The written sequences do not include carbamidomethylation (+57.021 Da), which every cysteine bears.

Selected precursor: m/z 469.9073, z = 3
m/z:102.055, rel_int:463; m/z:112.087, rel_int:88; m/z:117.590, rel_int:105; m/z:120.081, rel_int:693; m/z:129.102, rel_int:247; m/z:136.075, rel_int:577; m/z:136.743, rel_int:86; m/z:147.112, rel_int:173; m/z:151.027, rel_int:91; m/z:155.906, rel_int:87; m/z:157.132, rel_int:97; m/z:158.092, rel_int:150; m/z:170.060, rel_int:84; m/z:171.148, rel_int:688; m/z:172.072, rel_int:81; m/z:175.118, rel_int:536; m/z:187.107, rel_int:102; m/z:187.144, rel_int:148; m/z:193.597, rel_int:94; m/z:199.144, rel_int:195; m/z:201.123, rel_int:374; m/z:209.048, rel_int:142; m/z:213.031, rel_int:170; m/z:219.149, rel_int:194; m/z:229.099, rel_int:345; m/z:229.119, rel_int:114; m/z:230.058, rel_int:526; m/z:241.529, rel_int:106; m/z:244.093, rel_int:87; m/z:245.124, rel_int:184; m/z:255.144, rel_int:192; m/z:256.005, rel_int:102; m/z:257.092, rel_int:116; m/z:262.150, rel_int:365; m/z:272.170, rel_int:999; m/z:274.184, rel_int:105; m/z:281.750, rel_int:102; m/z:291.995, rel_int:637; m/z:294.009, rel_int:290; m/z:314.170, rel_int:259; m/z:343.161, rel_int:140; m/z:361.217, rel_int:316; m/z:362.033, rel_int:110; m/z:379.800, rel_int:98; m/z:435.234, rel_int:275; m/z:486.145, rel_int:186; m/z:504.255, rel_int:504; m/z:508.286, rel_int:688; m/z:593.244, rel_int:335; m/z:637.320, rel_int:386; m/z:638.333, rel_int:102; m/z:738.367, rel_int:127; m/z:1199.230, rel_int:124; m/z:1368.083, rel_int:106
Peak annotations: 175.118: y1 +R, 262.150: y2 +S, 361.217: y3 +V, 508.286: y4 +F, 637.320: y5 +E, 738.367: y6 +T, 199.144: b2 +VV, 314.170: b3 +D, 158.092: y1-17, 245.124: y2-17, 171.148: a2, 343.161: int. DLN, 102.055: E immonium, 112.087: R-17 immonium, 120.081: F immonium
What it could be: {"VVDLNETEFVSR": "99%"}
Modifications: none
Molecular formula: C61H98N16O22
Mass error: -2.9 ppm
Matched intensity: 39%
Taxon: Nitrospira moscoviensis
Measured neutral mass: 1406.700 Da

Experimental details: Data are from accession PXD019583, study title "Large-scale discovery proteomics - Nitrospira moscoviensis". Sampled organism(s): Nitrospira moscoviensis. The sample: run type: fraction series; strain: M-1; genome: NZ_CP011801.1; material: cells; medium: NOB mineral salts medium with nitrite; setting: membrane bioreactor, steady state; extract: soluble protein fraction, high pH reversed-phase fractionated; fraction: high pH fraction 3. Proteolysis: trypsin. Acquired on Q Exactive.